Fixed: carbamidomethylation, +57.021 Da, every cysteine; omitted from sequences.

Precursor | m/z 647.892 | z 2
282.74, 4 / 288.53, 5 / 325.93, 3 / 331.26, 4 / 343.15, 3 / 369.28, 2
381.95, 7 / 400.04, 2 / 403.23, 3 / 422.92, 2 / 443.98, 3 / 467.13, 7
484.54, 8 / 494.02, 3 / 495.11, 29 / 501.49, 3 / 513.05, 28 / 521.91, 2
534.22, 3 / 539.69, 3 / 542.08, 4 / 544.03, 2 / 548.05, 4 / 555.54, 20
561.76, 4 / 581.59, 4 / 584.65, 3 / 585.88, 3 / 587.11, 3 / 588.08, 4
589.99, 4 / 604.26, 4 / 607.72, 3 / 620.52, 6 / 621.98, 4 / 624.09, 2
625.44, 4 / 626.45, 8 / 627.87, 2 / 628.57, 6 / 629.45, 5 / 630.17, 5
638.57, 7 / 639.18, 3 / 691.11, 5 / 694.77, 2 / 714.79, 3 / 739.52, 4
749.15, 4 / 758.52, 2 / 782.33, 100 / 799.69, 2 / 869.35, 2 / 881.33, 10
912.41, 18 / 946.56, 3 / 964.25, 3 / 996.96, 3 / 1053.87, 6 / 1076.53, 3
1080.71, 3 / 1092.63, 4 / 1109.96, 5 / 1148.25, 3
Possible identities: {"ALGN(deam)GVPIGALLAK": "fairly confident"}
Mods: deamidation on N4
Monoisotopic mass: 1293.7656 Da
Intensity explained: 46%
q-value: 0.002
Protein match: Acetylornithine aminotransferase (argD, A0A2T5IIL7)
Species: Trichococcus patagoniensis
Precursor neutral mass: 1293.769 Da
Order taken from the database: A1-L2, G3-G5, P7-L11, L12-K14
Peaks accounted for:
| m/z | ion |
|---|---|
| 782.33 | y(8) |
| 495.11 | b(6)-18 |
| 513.05 | b(6) |
| 555.54 | y(12)^2 |
| 881.33 | y(9) |
| 331.26 | y(3) |
| 964.25 | b(11) |

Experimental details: Material from Trichococcus patagoniensis was analysed. The sample: strain: DSM 18806T; material: cells; treatment: growth at 30 °C; extract: French press lysate, in-gel tryptic digest; fraction: gel slice b. The peptides come from proteins digested with trypsin. MS2 spectra: CID, acquired on LTQ Orbitrap. MS2 resolution: low (0.5 m/z tolerance).